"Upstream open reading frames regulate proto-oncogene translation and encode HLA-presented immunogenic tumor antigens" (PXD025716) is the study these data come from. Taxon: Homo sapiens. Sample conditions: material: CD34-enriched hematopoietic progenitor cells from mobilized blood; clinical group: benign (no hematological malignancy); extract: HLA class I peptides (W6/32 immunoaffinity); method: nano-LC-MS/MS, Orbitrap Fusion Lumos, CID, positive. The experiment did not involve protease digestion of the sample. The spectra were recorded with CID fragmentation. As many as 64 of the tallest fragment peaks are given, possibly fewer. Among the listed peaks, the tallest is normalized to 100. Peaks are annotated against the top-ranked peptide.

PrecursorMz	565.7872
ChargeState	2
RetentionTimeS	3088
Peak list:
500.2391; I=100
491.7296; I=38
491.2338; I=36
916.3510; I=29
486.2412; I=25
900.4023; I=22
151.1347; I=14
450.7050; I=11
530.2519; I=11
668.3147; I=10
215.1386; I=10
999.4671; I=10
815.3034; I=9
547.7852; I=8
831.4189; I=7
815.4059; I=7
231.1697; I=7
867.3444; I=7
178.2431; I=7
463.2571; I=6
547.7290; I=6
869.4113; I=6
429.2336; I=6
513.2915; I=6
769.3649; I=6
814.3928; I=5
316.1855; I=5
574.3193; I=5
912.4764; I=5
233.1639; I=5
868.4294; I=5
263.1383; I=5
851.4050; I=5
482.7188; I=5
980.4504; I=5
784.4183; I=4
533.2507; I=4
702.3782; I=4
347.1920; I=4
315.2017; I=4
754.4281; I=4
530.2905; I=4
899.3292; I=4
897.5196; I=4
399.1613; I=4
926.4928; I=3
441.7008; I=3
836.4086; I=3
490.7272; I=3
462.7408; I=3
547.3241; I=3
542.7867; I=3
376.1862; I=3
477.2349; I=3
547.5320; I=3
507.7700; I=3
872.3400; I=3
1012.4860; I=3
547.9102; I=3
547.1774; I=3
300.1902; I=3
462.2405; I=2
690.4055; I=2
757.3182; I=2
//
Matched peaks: 231.1697 y2; 441.7008 b7-H2O++; 450.7050 b7++; 463.2571 y4; 491.2338 b8-H2O++; 491.7296 b8-NH3++; 500.2391 b8++; 668.3147 b5; 769.3649 b6; 900.4023 b7; 999.4671 b8
Leading candidate: YRNAYTMVL
Confidence: high
Next best: none found
Modifications: none
Error: +0.7 ppm
Intensity explained: 45%
Backbone bonds with an ion: 4 of 8
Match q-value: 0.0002
Neutral mass: 1129.560 Da